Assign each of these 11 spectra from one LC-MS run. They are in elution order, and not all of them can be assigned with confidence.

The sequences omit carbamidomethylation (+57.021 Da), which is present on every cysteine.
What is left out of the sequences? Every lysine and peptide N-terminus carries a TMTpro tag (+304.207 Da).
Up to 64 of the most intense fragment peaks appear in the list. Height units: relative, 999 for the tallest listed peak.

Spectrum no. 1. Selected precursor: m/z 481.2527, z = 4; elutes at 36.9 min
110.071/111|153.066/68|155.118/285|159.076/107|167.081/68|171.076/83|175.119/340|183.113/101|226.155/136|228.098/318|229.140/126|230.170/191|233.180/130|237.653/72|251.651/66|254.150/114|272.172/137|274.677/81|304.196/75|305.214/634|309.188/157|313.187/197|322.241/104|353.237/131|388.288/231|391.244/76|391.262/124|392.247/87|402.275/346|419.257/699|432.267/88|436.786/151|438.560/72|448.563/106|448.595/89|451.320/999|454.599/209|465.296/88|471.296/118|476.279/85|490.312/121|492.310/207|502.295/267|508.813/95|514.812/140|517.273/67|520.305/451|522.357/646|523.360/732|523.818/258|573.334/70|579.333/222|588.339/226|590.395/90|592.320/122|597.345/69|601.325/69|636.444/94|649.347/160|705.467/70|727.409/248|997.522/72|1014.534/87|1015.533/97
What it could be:
- NTEESSS(ph)PVRK (95%)
Fragment assignments: 305.214 = tag ion, 391.262 = a1+, 402.275 = y4++, 419.257 = b1+, 436.786 = y5-H3PO4++, 451.320 = y1+, 492.310 = a2+, 502.295 = b2-H2O+, 520.305 = b2+, 523.818 = y7-H3PO4++, 588.339 = y8-H3PO4++, 590.395 = y2-NH3+, 649.347 = b3+

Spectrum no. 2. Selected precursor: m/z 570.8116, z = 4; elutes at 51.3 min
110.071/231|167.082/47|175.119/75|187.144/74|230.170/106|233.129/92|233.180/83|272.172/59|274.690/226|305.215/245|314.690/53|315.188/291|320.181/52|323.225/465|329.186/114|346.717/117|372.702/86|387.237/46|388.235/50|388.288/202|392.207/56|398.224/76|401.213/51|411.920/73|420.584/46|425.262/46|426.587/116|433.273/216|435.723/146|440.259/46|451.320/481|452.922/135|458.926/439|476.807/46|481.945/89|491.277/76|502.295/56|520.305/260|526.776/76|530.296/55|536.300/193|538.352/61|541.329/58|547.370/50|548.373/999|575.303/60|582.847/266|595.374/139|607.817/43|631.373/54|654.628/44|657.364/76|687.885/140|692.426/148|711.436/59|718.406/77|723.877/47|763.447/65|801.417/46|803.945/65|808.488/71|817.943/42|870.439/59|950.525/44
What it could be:
- AKGSET(ph)PGATPGSK (85%)
Fragment assignments: 305.215 = tag ion, 346.717 = y4++, 388.235 = y5-H2O++, 451.320 = y1+, 476.807 = b4++, 538.352 = y2+, 541.329 = b5++, 582.847 = b6-H3PO4++, 595.374 = y3+, 631.373 = b7-H3PO4++, 692.426 = y4+

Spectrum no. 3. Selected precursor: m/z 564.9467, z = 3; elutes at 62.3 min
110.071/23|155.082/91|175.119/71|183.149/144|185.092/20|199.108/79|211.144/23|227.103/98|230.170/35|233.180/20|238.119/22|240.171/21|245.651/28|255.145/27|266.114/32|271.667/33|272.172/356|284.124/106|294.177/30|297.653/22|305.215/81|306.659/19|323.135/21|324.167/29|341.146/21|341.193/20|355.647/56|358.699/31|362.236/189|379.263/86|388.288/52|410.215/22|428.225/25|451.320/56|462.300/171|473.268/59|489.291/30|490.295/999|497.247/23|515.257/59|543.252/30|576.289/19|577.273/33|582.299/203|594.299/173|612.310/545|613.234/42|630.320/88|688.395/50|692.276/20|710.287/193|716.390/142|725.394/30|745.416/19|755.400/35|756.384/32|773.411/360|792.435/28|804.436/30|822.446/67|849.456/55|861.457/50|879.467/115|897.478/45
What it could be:
- GQPEGPLPSSS(ph)PR (95%)
Fragment assignments: 155.082 = internal GP, 175.119 = y1+, 183.149 = internal PL-CO, 185.092 = internal PS, 199.108 = internal PE-CO, 211.144 = internal PL, 227.103 = internal PE, 255.145 = y2-NH3+, 266.114 = internal PEG-H2O, 272.172 = y2+, 284.124 = internal PEG, 305.215 = tag ion, 306.659 = y6-H3PO4++, 341.193 = y3-H3PO4+, 355.647 = y6++, 362.236 = b1+, 428.225 = y4-H3PO4+, 462.300 = a2+, 473.268 = b2-NH3+, 490.295 = b2+, 515.257 = y5-H3PO4+, 612.310 = y6-H3PO4+, 613.234 = y5+, 688.395 = a4+, 692.276 = y6-H2O+, 710.287 = y6+, 716.390 = b4+, 725.394 = y7-H3PO4+, 745.416 = a5+, 755.400 = b5-H2O+, 756.384 = b5-NH3+, 773.411 = b5+, 822.446 = y8-H3PO4+, 879.467 = y9-H3PO4+

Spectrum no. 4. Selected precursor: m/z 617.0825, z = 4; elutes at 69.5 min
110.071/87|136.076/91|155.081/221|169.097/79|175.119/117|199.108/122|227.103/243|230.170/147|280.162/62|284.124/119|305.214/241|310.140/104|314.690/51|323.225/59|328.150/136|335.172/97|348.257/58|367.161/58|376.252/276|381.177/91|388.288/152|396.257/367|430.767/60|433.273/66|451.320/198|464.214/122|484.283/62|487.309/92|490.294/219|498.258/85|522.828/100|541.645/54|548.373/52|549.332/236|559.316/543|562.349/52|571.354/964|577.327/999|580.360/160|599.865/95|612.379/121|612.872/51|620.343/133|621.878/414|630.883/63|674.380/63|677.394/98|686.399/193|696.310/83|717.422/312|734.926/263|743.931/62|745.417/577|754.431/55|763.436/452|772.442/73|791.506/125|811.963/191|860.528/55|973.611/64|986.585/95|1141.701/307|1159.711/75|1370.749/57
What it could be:
- AGGSPAPGPETPAIS(ph)PSKR (99%)
Fragment assignments: 155.081 = internal PG, 169.097 = internal PA, 175.119 = y1+, 199.108 = internal TP, 227.103 = internal PE, 284.124 = internal GPE, 305.214 = tag ion, 310.140 = internal PET-H2O, 328.150 = internal PET, 348.257 = a1+, 376.252 = b1+, 381.177 = internal PGPE, 396.257 = y4++, 430.767 = y5-H3PO4++, 433.273 = b2+, 487.309 = y6-H3PO4++, 490.294 = b3+, 522.828 = y7-H3PO4++, 549.332 = a4+, 559.316 = b4-H2O+, 571.354 = y8-H3PO4++, 577.327 = b4+, 620.343 = y8++, 621.878 = y9-H3PO4++, 674.380 = b5+, 686.399 = y10-H3PO4++, 717.422 = a6+, 734.926 = y11-H3PO4++, 745.417 = b6+, 763.436 = y12-H3PO4++, 791.506 = y4+, 811.963 = y13-H3PO4++, 860.528 = y5-H3PO4+, 973.611 = y6-H3PO4+, 1141.701 = y8-H3PO4+

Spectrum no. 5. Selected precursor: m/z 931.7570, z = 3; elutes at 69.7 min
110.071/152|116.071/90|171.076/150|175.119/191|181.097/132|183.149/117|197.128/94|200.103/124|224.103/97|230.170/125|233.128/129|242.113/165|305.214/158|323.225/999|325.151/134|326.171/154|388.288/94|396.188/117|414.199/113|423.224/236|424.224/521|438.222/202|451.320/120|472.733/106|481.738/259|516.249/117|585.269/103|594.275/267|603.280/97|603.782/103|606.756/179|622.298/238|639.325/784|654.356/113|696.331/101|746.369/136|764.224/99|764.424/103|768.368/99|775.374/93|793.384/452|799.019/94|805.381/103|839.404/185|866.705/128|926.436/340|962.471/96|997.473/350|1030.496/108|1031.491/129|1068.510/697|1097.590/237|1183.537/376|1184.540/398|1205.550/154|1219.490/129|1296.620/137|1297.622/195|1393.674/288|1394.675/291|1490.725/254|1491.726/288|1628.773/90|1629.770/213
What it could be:
- TATCHSS(ph)SSPPIDAASAEPYGFR (55%)
- TATCHSSSS(ph)PPIDAASAEPYGFR (20%)
- TATCHS(ph)SSSPPIDAASAEPYGFR (10%)
- T(ph)ATCHSSSSPPIDAASAEPYGFR (5%)
Too few site-determining ions to place the modification firmly.
Fragment assignments under the best match: 110.071 = immonium H, 175.119 = y1+, 305.214 = tag ion, 326.171 = internal PID, 423.224 = internal PPID, 438.222 = b5++, 472.733 = b6-H2O++, 481.738 = b6++, 516.249 = b7-H3PO4++, 603.280 = b9-H3PO4++, 603.782 = b9-H3PO4++ isotope, 622.298 = y5-NH3+, 639.325 = y5+, 768.368 = y6+, 839.404 = y7+, 926.436 = y8+, 962.471 = b6+, 997.473 = y9+, 1031.491 = b7-H3PO4+, 1068.510 = y10+, 1183.537 = y11+, 1184.540 = y11+ isotope, 1205.550 = b9-H3PO4+, 1296.620 = y12+, 1297.622 = y12+ isotope, 1393.674 = y13+, 1394.675 = y13+ isotope, 1490.725 = y14+, 1491.726 = y14+ isotope

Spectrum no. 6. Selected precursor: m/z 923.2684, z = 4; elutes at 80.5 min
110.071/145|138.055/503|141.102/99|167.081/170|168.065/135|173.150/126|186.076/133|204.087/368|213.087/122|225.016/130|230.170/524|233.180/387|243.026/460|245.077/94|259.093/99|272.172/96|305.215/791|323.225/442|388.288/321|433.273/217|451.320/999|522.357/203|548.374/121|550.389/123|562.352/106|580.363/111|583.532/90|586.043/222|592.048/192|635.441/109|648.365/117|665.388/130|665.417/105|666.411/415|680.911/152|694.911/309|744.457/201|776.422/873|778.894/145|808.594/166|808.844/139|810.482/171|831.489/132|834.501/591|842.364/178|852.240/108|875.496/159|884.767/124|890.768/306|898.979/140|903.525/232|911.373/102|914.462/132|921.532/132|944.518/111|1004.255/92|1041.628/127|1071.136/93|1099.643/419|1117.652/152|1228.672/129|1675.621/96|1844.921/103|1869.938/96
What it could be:
- QSQQPM(ox)KPIS(ph)PVKDPVSPASQK (50%)
- QSQQPM(ox)KPISPVKDPVS(ph)PASQK (40%)
Too few site-determining ions to place the modification firmly.
Fragment assignments under the best match: 305.215 = tag ion, 433.273 = b1+, 451.320 = y1+, 562.352 = y2-NH3+, 648.365 = b3+, 666.411 = y3+, 744.457 = internal PVKD, 776.422 = b4+, 834.501 = y5+, 903.525 = y6-H2O+, 921.532 = y6+, 1099.643 = y8-H2O+, 1117.652 = y8+

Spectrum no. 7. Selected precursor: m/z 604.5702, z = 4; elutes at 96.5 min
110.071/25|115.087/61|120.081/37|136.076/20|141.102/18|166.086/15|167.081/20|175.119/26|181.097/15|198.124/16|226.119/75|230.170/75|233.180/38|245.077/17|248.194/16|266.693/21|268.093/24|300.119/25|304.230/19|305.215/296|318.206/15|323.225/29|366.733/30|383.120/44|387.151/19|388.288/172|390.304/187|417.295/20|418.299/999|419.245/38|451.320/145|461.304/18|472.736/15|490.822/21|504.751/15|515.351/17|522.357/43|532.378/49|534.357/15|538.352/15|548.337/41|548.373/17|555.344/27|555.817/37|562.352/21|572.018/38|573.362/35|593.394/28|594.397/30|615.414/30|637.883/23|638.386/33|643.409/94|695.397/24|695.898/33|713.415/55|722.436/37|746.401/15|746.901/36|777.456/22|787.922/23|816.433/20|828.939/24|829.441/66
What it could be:
- LPQTS(ph)DDEKKDF (65%)
- LPQT(ph)SDDEKKDF (35%)
Too few site-determining ions to place the modification firmly.
Fragment assignments under the best match: 120.081 = immonium F, 166.086 = y1+, 198.124 = internal PQ-CO, 226.119 = internal PQ, 245.077 = internal DE, 305.215 = tag ion, 390.304 = a1+, 418.299 = b1+, 515.351 = b2+, 534.357 = internal EK-CO, 548.337 = internal KD, 562.352 = internal EK, 573.362 = y4++, 615.414 = a3+, 637.883 = y5++, 638.386 = y5++ isotope, 643.409 = b3+, 695.397 = y6++, 695.898 = y6++ isotope, 713.415 = y3+

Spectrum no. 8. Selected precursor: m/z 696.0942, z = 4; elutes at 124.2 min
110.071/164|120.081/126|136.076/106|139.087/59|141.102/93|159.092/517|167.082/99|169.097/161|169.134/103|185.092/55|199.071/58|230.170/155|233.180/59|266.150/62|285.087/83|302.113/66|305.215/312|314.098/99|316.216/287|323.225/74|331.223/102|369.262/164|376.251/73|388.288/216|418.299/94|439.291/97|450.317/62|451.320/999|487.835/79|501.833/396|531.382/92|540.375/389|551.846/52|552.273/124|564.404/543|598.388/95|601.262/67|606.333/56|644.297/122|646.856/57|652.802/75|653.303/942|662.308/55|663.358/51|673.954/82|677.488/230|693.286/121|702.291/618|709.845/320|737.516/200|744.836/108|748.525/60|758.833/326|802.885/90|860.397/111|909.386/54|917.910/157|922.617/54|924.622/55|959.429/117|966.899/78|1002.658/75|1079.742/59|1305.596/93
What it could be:
- RGTGQS(ph)DDSDIWDDTALIK (85%)
- RGT(ph)GQSDDSDIWDDTALIK (15%)
Too few site-determining ions to place the modification firmly.
Fragment assignments under the best match: 159.092 = immonium W, 302.113 = internal WD, 305.215 = tag ion, 451.320 = y1+, 552.273 = b8-H3PO4++, 564.404 = y2+, 601.262 = b8++, 653.303 = b10-H3PO4++, 677.488 = y3+, 693.286 = b10-H2O++, 702.291 = b10++, 709.845 = b11-H3PO4++, 748.525 = y4+, 758.833 = b11++, 802.885 = b12-H3PO4++, 860.397 = b13-H3PO4++, 909.386 = b13++, 917.910 = b14-H3PO4++, 966.899 = b14++, 1305.596 = b10-H3PO4+

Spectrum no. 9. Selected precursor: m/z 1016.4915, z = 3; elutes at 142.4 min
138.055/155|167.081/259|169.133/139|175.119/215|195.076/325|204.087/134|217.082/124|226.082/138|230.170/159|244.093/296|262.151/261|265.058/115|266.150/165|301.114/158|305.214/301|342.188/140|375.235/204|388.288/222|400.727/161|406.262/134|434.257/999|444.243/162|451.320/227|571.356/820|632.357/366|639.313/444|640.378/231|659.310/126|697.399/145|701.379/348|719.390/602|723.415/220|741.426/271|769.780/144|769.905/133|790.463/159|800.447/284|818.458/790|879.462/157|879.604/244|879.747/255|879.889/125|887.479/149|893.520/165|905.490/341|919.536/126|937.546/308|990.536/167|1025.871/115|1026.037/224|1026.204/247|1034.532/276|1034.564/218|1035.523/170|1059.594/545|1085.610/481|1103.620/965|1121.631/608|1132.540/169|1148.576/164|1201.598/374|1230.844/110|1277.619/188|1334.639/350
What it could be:
- EPTSVSENEGISTIPS(ph)PVTS(ph)PVLSR (50%)
- EPTSVSENEGIST(ph)IPSPVTS(ph)PVLSR (25%)
- EPTSVSENEGIS(ph)TIPSPVTS(ph)PVLSR (20%)
Too few site-determining ions to place the modification firmly.
Fragment assignments under the best match: 175.119 = y1+, 217.082 = internal SE, 226.082 = internal EN-H2O, 244.093 = internal EN, 262.151 = y2+, 265.058 = internal PS(ph), 301.114 = internal NEG, 305.214 = tag ion, 375.235 = y3+, 406.262 = a1+, 434.257 = b1+, 571.356 = y5+, 632.357 = b3+, 640.378 = y6-H3PO4+, 701.379 = b4-H2O+, 719.390 = b4+, 741.426 = y7-H3PO4+, 790.463 = a5+, 800.447 = b5-H2O+, 818.458 = b5+, 887.479 = b6-H2O+, 905.490 = b6+, 937.546 = y9-H3PO4+, 1034.532 = b7+, 1035.523 = y9+, 1148.576 = b8+, 1201.598 = y11-H3PO4+, 1277.619 = b9+, 1334.639 = b10+

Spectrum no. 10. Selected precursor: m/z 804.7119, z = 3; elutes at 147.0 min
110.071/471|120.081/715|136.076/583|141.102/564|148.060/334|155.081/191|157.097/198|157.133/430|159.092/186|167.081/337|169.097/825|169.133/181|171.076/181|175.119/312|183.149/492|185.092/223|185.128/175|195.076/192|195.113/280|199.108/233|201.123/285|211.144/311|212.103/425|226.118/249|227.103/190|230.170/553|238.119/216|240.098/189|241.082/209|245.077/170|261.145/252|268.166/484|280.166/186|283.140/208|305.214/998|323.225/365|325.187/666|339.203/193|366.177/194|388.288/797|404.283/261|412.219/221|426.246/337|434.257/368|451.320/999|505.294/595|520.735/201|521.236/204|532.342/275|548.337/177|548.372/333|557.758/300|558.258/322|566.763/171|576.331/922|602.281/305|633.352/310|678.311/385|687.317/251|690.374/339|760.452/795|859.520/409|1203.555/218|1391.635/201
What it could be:
- EAAGGNDS(ph)SGATSPINPAVALE (65%)
- EAAGGNDSS(ph)GATSPINPAVALE (25%)
Too few site-determining ions to place the modification firmly.
Fragment assignments under the best match: 148.060 = y1+, 261.145 = y2+, 305.214 = tag ion, 434.257 = b1+, 505.294 = b2+, 548.337 = a3+, 576.331 = b3+, 633.352 = b4+, 690.374 = b5+, 1203.555 = b11-H3PO4+, 1391.635 = b13-H3PO4+

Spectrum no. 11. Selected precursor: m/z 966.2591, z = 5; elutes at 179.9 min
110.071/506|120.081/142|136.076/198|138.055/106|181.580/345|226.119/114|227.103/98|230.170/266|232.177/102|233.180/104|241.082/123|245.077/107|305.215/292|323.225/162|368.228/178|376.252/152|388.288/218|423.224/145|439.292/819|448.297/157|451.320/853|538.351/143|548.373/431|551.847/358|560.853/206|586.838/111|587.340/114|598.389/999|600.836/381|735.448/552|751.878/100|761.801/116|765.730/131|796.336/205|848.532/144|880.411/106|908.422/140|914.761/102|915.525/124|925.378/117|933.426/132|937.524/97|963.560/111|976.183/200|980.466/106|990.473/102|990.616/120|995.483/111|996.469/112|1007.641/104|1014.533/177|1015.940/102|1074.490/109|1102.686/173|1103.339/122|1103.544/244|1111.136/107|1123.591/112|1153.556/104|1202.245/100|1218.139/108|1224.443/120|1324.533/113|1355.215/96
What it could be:
- AKS(ph)PQPPVEEEDEHFDDTVVCLDTYNCDLHFK (90%)
Fragment assignments: 110.071 = immonium H, 120.081 = immonium F, 136.076 = immonium Y, 226.119 = internal PQ, 245.077 = internal ED, 305.215 = tag ion, 368.228 = y3++, 376.252 = b1+, 423.224 = internal PPVE, 439.292 = b3-H3PO4++, 451.320 = y1+, 551.847 = b5-H3PO4++, 598.389 = y2+, 600.836 = b5++, 735.448 = y3+, 848.532 = y4+, 880.411 = b17+++, 963.560 = y5+, 1102.686 = b5-H3PO4+, 1123.591 = y6+

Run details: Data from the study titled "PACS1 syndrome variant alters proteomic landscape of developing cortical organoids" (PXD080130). Sample species: Homo sapiens. Sample conditions: material: cortical organoids. Digestion protease: trypsin. Tandem mass spectra were obtained on Orbitrap Fusion Lumos by means of HCD fragmentation.